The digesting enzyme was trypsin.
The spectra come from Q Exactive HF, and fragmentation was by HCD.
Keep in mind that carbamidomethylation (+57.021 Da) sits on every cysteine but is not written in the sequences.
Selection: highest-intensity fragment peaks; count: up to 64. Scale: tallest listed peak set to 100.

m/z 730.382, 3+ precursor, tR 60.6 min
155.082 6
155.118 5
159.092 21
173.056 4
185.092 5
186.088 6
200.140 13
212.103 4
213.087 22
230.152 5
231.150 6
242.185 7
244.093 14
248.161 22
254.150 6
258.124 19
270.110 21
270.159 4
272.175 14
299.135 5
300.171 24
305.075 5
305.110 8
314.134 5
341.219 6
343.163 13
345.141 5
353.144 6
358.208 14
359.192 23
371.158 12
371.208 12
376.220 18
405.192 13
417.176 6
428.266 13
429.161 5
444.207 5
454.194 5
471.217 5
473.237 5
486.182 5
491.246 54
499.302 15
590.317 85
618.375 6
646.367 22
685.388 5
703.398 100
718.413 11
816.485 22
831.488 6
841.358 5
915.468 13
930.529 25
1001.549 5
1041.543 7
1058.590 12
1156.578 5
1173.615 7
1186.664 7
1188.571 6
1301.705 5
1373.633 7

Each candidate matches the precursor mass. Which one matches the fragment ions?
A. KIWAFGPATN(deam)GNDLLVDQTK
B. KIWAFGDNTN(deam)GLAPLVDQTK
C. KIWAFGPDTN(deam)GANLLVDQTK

Best fit: C

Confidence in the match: 0.99
Peak identities:
- 155.082: int GP
- 159.092: W immonium
- 173.056: int N(deam)G
- 185.092: int PD-28
- 186.088: int AN
- 213.087: int PD
- 230.152: y2-18
- 242.185: b2
- 244.093: int DQ
- 248.161: y2
- 258.124: int WA
- 270.110: int GPD
- 272.175: int IW-28
- 300.171: int IW
- 314.134: int PDT
- 341.219: int NLL
- 343.163: int VDQ
- 345.141: int DQT
- 358.208: y3-18
- 359.192: y3-17
- 371.158: int GPDT
- 371.208: int IWA
- 376.220: y3
- 405.192: int WAF
- 417.176: int FGPD
- 428.266: b3
- 429.161: int PDTN(deam)
- 444.207: int VDQT
- 473.237: y4-18
- 486.182: int PDTN(deam)G
- 491.246: y4
- 499.302: b4
- 590.317: y5
- 618.375: a5
- 646.367: b5
- 685.388: b6-18
- 703.398: b6
- 816.485: y7
- 915.468: b8
- 930.529: y8
- 1001.549: y9
- 1041.543: y10-17
- 1058.590: y10
- 1156.578: y11-17
- 1173.615: y11
- 1188.571: b11
- 1373.633: b13